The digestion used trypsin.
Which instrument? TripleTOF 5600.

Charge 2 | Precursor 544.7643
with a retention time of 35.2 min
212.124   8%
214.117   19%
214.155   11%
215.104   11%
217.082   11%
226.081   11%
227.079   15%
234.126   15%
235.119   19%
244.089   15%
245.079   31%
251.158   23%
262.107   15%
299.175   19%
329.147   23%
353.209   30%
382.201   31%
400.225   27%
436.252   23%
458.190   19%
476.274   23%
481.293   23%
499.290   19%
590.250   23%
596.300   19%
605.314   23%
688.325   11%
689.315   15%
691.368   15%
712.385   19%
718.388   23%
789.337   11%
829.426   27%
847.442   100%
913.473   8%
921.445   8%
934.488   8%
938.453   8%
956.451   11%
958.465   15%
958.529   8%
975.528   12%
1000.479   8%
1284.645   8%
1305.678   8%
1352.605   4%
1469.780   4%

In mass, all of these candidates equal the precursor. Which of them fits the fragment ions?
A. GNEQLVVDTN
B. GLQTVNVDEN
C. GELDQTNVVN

Result: B, GLQTVNVDEN. Matched ions (b and y): 1 for A, 8 for B and 1 for C.

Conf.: confident, 99%
Peak labels:
ion	m/z
y2	262.107
y5	590.250
y6	689.315
b3	299.175
b4	400.225
b5	499.290
b7	712.385
b9	956.451
y2-18	244.089
y2-17	245.079
y4-18	458.190
b4-18	382.201
b6-17	596.300
b9-18	938.453
internal NVD	329.147